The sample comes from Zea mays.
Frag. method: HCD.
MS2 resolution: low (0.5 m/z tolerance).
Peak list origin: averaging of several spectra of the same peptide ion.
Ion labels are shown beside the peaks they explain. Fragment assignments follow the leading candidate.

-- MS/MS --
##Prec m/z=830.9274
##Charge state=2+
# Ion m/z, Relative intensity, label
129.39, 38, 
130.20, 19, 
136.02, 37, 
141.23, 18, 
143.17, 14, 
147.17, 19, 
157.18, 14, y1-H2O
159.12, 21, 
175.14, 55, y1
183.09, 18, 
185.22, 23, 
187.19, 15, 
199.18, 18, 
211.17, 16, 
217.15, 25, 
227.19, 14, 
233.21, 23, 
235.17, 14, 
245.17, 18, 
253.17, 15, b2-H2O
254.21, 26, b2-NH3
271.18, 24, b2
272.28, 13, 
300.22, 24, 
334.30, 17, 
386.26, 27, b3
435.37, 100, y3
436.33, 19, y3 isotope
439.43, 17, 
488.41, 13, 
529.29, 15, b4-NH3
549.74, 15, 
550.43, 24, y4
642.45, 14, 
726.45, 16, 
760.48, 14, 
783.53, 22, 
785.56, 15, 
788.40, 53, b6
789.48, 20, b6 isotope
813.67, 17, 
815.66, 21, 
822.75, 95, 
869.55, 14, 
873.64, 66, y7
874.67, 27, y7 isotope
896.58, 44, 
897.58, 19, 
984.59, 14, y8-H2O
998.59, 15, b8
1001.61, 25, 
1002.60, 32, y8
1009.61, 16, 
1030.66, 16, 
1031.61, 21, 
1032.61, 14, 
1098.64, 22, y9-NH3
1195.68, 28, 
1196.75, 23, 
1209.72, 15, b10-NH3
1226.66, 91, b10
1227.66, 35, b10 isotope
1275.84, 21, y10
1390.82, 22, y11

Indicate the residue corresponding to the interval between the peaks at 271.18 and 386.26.
The difference is 115.08, which corresponds to aspartate (D), residue mass 115.03.

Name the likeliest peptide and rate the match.
NRDC[+57.0215]LEPLLDFLR (confidence 99%)

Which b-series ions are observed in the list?
b2, b3, b6, b8 and b10.

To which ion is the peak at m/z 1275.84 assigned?
m/z 1275.84 is labelled y10, which refers to the last 10 residues (CLEPLLDFLR), charge 1+.